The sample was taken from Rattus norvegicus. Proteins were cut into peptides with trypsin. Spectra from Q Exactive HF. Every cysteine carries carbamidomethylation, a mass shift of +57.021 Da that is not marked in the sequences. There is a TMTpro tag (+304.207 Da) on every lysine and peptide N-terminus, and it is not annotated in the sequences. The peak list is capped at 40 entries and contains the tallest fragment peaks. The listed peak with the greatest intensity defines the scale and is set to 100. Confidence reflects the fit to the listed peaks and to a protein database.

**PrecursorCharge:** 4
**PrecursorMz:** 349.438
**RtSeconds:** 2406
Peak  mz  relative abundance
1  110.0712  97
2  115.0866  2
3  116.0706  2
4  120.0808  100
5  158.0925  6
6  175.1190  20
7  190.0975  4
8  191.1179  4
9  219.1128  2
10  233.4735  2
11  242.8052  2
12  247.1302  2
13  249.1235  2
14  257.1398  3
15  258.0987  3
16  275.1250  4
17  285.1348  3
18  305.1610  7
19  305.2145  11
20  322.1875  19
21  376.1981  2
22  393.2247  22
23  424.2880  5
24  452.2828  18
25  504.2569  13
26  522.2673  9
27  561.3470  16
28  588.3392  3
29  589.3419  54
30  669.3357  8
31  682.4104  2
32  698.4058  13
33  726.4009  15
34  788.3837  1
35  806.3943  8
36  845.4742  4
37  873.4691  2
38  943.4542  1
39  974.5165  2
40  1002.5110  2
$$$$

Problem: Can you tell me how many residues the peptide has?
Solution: Peptide length = 8 residues.

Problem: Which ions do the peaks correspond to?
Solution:
- H immonium, 110.0712
- F immonium, 120.0808
- y1-NH3, 158.0925
- y1, 175.1190
- internal AF-CO, 191.1179
- internal AF, 219.1128
- b3^3, 242.8052
- internal HH-CO, 247.1302
- internal HF-CO, 257.1398
- internal HH, 275.1250
- internal HF, 285.1348
- y2-NH3, 305.1610
- intact tag, 305.2145
- y2, 322.1875
- y3-NH3, 376.1981
- y3, 393.2247
- a1, 424.2880
- b1, 452.2828
- y4-H2O, 504.2569
- y4, 522.2673
- a2, 561.3470
- b2, 589.3419
- y5, 669.3357
- a3, 698.4058
- b3, 726.4009
- y6-H2O, 788.3837
- y6, 806.3943
- a4, 845.4742
- b4, 873.4691
- y7, 943.4542
- a5, 974.5165
- b5, 1002.5110

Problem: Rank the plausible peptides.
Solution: FHHFEAFR (0.99)

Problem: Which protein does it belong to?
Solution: Clavesin-2 (Clvs2, A6JUQ6), residues 63 to 70 (other genes whose proteins hold it: 1).

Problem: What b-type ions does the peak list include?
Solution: b1, b2, b3, b4 and b5.

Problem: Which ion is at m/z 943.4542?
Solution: Peak m/z 943.4542 -> y7: the last 7 residues (HHFEAFR), charge 1+.

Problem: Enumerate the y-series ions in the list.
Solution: y1, y2, y3, y4, y5, y6 and y7.